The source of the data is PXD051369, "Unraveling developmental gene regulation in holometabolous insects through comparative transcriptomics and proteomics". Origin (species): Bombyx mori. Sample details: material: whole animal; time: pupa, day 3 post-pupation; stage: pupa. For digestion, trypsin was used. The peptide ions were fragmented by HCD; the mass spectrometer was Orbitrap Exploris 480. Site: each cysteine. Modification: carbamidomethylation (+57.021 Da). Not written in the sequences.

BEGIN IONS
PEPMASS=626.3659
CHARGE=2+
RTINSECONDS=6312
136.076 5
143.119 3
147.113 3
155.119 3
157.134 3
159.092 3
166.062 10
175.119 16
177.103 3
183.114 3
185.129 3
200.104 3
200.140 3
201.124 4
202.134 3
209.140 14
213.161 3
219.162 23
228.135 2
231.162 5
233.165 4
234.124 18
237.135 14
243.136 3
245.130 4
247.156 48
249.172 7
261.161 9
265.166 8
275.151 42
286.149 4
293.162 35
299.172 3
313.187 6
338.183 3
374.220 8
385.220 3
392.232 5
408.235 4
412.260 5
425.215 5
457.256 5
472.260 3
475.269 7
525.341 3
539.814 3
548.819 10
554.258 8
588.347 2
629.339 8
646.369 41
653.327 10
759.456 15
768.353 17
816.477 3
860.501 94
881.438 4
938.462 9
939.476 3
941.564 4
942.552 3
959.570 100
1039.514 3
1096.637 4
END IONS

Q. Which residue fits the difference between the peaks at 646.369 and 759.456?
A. They sit 113.087 apart, and that matches leucine or isoleucine (L/I) (residue mass 113.084).

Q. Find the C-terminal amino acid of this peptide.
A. Arginine [R].

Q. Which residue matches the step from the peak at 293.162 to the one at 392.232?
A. Gap: 99.070 | Match: valine (V) | Residue mass: 99.068

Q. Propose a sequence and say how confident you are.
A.
- (+42.01)-LHVTLPFVQR [0.85]
- none of these [0.15]

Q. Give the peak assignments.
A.
y8	959.570
y7	860.501
b2-H2O	275.151
y5	646.369
b2	293.162
y1	175.119
y6	759.456
internal HV	237.135
internal HV-CO	209.140
y9²⁺	548.819
a2	265.166
b3-H2O	374.220
y5-NH3	629.339
b4-H2O	475.269
b3	392.232
y2-NH3	286.149
y9	1096.637
y8-H2O	941.564
internal VT	201.124
internal PF	245.130
internal VT-H2O	183.114
y3-NH3	385.220
internal HVT	338.183
y9-H2O²⁺	539.814
internal PFVQ	472.260
y8-NH3	942.552
internal VQ-CO	200.140
b5-H2O	588.347
internal VQ	228.135

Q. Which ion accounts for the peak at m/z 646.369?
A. The identity of the m/z 646.369 peak is y5: the last 5 residues (PFVQR), charge 1+.